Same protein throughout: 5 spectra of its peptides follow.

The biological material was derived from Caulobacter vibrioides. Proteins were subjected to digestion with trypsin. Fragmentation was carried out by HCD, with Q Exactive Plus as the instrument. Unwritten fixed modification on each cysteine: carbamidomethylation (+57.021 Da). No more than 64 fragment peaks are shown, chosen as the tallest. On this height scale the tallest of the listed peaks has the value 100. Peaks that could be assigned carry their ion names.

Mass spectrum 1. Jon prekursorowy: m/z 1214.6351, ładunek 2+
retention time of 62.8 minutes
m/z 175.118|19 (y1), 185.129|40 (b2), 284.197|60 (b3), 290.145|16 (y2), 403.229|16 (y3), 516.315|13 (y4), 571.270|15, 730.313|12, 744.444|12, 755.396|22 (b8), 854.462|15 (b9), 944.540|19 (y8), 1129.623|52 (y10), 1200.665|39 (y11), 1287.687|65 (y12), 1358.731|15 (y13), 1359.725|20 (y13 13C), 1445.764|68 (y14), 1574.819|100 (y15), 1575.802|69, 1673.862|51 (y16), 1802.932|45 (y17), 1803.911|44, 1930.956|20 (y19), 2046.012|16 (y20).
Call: AIVVDGAEVESASAGQTVEVLLDR
Match confidence: 99%

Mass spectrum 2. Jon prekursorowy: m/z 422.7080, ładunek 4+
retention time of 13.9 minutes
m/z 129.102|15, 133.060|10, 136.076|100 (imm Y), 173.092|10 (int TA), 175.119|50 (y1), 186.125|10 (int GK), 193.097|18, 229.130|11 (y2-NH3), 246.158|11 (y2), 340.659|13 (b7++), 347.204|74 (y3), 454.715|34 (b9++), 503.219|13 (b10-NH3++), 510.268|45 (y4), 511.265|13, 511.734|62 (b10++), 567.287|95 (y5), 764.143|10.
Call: AGGKHNDLDNVGYTAR
Match confidence: 99%

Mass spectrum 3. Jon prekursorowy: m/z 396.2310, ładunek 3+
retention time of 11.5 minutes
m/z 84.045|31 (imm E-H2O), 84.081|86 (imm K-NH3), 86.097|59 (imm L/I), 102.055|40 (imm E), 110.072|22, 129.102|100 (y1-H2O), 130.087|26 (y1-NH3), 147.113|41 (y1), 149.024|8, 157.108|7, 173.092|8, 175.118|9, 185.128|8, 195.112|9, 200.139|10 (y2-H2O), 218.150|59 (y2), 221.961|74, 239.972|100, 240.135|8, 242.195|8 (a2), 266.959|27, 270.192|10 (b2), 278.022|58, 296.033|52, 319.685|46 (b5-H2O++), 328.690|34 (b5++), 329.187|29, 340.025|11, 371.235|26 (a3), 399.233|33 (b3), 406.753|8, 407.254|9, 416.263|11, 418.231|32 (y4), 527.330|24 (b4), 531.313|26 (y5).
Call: RLEKELAEAK
Match confidence: 99%

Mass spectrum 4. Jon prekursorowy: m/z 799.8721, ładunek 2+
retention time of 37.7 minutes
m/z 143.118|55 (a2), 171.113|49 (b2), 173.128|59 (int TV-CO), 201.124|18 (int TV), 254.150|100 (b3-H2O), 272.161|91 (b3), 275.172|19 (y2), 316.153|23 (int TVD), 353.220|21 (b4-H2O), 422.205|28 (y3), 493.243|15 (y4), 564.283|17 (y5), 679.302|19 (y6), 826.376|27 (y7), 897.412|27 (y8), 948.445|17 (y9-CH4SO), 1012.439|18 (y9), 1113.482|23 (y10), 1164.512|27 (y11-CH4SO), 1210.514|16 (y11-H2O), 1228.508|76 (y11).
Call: GLTVDTDAFDAAM[+15.9949]QK
Match confidence: 99%

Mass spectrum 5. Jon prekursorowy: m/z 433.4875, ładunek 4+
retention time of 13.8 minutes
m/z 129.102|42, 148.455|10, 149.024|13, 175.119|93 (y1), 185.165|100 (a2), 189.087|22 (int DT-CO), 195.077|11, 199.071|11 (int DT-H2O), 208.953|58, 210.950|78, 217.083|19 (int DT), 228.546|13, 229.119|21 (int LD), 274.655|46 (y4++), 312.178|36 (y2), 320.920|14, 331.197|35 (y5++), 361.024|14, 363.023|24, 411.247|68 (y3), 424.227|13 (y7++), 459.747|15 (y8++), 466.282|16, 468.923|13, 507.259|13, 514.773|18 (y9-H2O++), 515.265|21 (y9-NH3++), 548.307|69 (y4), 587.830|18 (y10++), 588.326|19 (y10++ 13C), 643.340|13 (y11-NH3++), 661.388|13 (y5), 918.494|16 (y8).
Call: VLDTQKQAGELHVHR
Match confidence: 99%

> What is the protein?
Alanine--tRNA ligase (alaS, Q9A5C1).

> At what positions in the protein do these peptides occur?
AGGKHNDLDNVGYTAR (70-85), GLTVDTDAFDAAMQK (410-424), AIVVDGAEVESASAGQTVEVLLDR (471-494), VLDTQKQAGELHVHR (520-534), RLEKELAEAK (748-757).

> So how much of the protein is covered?
The sequence coverage is 80 of 880 residues, equal to 9%.